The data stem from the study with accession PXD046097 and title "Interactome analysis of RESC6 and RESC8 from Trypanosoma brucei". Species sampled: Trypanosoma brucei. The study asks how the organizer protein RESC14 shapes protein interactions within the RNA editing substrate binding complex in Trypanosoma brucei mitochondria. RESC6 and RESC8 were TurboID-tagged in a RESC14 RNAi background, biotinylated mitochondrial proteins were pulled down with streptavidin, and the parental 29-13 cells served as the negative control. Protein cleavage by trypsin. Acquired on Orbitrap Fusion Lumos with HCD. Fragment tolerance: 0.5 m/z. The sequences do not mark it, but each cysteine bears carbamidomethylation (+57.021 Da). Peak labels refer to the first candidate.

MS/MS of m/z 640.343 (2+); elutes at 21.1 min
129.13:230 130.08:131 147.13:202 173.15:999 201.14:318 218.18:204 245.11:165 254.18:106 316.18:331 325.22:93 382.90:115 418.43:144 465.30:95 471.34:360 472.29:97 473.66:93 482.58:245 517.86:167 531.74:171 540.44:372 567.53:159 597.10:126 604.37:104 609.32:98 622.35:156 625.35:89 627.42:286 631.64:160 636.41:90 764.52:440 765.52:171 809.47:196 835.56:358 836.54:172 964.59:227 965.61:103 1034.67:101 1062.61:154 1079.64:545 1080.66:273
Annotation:
- y1, 147.13
- y2, 218.18
- y5, 471.34
- y6, 627.42
- y7, 764.52
- y7 2+, 382.90
- y8, 835.56
- y8 2+, 418.43
- y9, 964.59
- y10, 1079.64
- y10 2+, 540.44
- y11 2+, 597.10
- b2, 201.14
- b3, 316.18
- b7, 809.47
- b10, 1062.61
- b11 2+, 567.53
- y1-H2O, 129.13
- a2, 173.15
- a6, 625.35
- precursor-H2O 2+, 631.64
- y5 13C, 472.29
- y7 13C, 765.52
- y8 13C, 836.54
- y9 13C, 965.61
- y10 13C, 1080.66
Sequence: SLDEAHRPGVAK
Reliability: 0.99
Modifications: none; Elemental formula: C54H90N18O18; Theoretical neutral mass: 1278.6680 Da; Bonds covered: 9 of 11; Precursor neutral mass: 1278.671 Da